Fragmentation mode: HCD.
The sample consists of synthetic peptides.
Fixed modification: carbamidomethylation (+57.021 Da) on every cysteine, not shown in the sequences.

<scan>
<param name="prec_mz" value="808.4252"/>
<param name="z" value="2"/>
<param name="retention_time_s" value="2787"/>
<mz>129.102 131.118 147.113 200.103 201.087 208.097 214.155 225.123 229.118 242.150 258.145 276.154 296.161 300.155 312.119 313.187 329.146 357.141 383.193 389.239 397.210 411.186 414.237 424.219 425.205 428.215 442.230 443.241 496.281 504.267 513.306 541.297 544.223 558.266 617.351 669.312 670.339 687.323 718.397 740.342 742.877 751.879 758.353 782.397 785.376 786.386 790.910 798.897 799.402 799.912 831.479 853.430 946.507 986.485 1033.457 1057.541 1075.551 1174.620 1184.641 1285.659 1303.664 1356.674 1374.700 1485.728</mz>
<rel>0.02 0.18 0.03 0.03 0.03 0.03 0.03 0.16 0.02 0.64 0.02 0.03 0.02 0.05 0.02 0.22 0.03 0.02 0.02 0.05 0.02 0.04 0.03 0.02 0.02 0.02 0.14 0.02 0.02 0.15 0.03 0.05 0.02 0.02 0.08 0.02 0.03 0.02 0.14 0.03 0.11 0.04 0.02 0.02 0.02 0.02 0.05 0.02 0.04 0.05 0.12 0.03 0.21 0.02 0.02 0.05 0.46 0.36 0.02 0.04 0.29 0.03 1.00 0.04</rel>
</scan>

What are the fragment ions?
147.113	y1 +K
276.154	y2 +E
389.239	y3 +L
504.267	y4 +D
617.351	y5 +I
718.397	y6 +T
831.479	y7 +L
946.507	y8 +D
1075.551	y9 +E
1174.620	y10 +V
1303.664	y11 +E
1374.700	y12 +A
751.879	y13++ +Q
242.150	b2 +LQ
313.187	b3 +A
442.230	b4 +E
541.297	b5 +V
670.339	b6 +E
129.102	y1-H2O
258.145	y2-H2O
1057.541	y9-H2O
1285.659	y11-H2O
1485.728	y13-NH3
742.877	y13-H2O++
225.123	b2-NH3
296.161	b3-NH3
424.219	b4-H2O
425.205	b4-NH3
214.155	a2
414.237	a4
513.306	a5
799.912	prec-NH3++
200.103	internal-QA
201.087	internal-AE
229.118	internal-EV
300.155	internal-AEV
329.146	internal-QAE
428.215	internal-QAEV

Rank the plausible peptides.
LQAEVEDLTIDLEK
Conf.: 99%

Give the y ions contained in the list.
y1, y2, y3, y4, y5, y6, y7, y8, y9, y10, y11, y12 and y13.

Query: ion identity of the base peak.
The ion y12 accounts for m/z 1374.700: the last 12 residues (AEVEDLTIDLEK), charge 1+.

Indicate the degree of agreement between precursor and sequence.
That is an error of +0.4 ppm, since the calculated m/z is 808.4249.